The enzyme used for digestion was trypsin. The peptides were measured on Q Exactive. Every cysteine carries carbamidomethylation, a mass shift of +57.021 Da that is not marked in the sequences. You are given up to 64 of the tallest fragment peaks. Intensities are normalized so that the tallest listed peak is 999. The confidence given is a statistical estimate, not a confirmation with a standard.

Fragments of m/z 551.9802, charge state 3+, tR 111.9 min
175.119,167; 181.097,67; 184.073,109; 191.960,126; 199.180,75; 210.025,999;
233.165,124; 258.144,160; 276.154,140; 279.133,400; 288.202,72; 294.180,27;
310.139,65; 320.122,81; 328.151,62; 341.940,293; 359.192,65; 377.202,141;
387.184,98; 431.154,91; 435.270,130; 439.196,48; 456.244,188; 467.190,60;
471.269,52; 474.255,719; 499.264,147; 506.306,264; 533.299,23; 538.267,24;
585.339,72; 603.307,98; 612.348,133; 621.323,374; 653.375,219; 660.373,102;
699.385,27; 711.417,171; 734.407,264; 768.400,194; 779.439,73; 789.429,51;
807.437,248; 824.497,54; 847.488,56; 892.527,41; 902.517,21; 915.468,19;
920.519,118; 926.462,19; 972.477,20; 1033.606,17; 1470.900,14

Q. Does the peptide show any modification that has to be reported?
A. Yes, the following: deamidation on N5.

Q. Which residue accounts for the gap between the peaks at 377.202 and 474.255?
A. The peaks are 97.053 apart, matching proline (P) with residue mass 97.053.

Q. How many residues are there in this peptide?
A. 14 residues.

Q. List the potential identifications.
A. KIVFN[Deamidated]GFLLFPTEK
Est. probability: 0.90

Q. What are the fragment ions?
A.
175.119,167 ?; 181.097,67 ?; 184.073,109 ?; 191.960,126 ?; 199.180,75 ?; 210.025,999 ?;
233.165,124 ?; 258.144,160 y(2)-H2O; 276.154,140 y(2); 279.133,400 ?; 288.202,72 ?; 294.180,27 ?;
310.139,65 int(PTE-H2O); 320.122,81 int(FN[Deamidated]G); 328.151,62 int(PTE); 341.940,293 ?; 359.192,65 y(3)-H2O; 377.202,141 y(3);
387.184,98 ?; 431.154,91 ?; 435.270,130 ?; 439.196,48 ?; 456.244,188 y(4)-H2O; 467.190,60 int(FN[Deamidated]GF);
471.269,52 ?; 474.255,719 y(4); 499.264,147 ?; 506.306,264 ?; 533.299,23 ?; 538.267,24 ?;
585.339,72 b(5)-H2O; 603.307,98 y(5)-H2O; 612.348,133 ?; 621.323,374 y(5); 653.375,219 ?; 660.373,102 b(6);
699.385,27 ?; 711.417,171 ?; 734.407,264 y(6); 768.400,194 ?; 779.439,73 a(7); 789.429,51 b(7)-H2O;
807.437,248 b(7); 824.497,54 ?; 847.488,56 y(7); 892.527,41 a(8); 902.517,21 b(8)-H2O; 915.468,19 ?;
920.519,118 b(8); 926.462,19 ?; 972.477,20 ?; 1033.606,17 b(9); 1470.900,14 ?

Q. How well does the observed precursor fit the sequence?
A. By calculation the m/z is 551.9799, which means an error of +0.6 ppm.

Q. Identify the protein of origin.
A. Complement C1q subcomponent subunit C (C1QC, B5X3K9), residues 234 to 247.